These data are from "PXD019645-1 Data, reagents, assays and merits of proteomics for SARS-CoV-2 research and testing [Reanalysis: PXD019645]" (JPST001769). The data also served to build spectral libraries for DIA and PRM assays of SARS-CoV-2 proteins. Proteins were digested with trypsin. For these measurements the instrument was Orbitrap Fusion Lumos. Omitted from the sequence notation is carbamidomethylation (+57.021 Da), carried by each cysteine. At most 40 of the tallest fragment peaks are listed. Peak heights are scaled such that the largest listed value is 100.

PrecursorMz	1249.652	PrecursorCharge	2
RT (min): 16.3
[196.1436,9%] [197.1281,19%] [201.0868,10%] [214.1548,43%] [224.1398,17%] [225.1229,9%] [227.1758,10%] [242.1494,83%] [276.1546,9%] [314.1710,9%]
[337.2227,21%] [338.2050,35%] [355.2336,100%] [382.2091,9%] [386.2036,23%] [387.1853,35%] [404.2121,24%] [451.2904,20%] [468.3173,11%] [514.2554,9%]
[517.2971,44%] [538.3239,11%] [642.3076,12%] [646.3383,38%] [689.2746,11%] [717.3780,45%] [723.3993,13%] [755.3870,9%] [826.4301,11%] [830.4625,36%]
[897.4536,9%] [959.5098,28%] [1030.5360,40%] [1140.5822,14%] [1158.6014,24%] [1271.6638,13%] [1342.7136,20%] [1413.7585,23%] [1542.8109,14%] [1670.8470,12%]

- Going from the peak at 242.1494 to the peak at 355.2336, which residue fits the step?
  The spacing of 113.0842 matches leucine or isoleucine (L/I), whose residue mass is 113.0841.

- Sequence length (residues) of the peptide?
  Length: 24 residues.

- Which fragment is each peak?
  276.15 (y2); 404.21 (y3); 517.30 (y4); 646.34 (y5); 717.38 (y6); 830.46 (y7); 959.51 (y8); 1030.54 (y9); 1158.60 (y10); 1271.66 (y11); 1342.71 (y12); 1413.76 (y13); 1542.81 (y14); 1670.85 (y16); 242.15 (b2); 355.23 (b3); 468.32 (b4); 386.20 (y3-H2O); 387.19 (y3-NH3); 1140.58 (y10-H2O); 224.14 (b2-H2O); 225.12 (b2-NH3); 337.22 (b3-H2O); 338.21 (b3-NH3); 451.29 (b4-NH3); 538.32 (b5-NH3); 723.40 (b7-H2O); 214.15 (a2); 201.09 (int. AE); 227.18 (int. LL); 314.17 (int. AEL)

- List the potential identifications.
  QLLLSADSGAEAALQAELAEIQEK
Certainty: confident

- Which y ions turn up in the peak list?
  y2, y3, y4, y5, y6, y7, y8, y9, y10, y11, y12, y13, y14 and y16.

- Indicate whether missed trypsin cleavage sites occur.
  None.

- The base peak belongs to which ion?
  The peak at m/z 355.2336 is assigned to b3, which represents the first 3 residues (QLL), charge 1+.

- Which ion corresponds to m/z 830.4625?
  You are looking at y7 at m/z 830.4625, which corresponds to the last 7 residues (LAEIQEK), charge 1+.